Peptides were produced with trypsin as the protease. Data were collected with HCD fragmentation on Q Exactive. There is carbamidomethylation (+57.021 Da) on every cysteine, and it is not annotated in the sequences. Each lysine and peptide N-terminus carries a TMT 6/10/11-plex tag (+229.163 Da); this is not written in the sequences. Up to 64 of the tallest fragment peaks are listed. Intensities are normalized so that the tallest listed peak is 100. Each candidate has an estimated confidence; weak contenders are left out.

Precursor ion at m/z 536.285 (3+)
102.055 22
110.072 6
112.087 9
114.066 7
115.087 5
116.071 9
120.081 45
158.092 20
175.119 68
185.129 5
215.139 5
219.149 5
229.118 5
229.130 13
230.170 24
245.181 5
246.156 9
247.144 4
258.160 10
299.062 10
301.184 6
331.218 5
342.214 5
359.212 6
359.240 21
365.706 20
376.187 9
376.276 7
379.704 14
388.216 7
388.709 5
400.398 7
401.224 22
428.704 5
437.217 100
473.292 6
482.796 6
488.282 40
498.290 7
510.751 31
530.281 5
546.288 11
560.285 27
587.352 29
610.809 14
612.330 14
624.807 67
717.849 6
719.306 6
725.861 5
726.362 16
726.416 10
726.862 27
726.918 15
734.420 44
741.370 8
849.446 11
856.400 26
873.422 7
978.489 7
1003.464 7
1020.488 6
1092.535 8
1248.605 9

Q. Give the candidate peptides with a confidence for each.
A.
- ERNEDFVEIAR (prob. 0.99)

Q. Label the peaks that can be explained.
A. 102.055 is immonium E, 112.087 is immonium R-NH3, 120.081 is immonium F, 158.092 is y1-NH3, 175.119 is y1, 185.129 is internal IA, 219.149 is internal FV-CO, 229.118 is internal VE, 229.130 is y2-NH3, 230.170 is intact tag, 246.156 is y2, 247.144 is internal FV, 258.160 is b2^2, 331.218 is a1, 342.214 is y3-NH3, 359.212 is b1, 359.240 is y3, 376.187 is internal FVE, 379.704 is b4^2, 428.704 is b5-NH3^2, 437.217 is b5^2, 488.282 is y4, 498.290 is b2-NH3, 510.751 is b6^2, 530.281 is precursor-H2O^3, 560.285 is b7^2, 587.352 is y5, 612.330 is b3-NH3, 624.807 is b8^2, 734.420 is y6, 741.370 is b4-NH3, 849.446 is y7, 856.400 is b5-NH3, 873.422 is b5, 978.489 is y8, 1003.464 is b6-NH3, 1020.488 is b6, 1092.535 is y9, 1248.605 is b8

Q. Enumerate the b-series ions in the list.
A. b1, b2, b4, b5, b6, b7 and b8.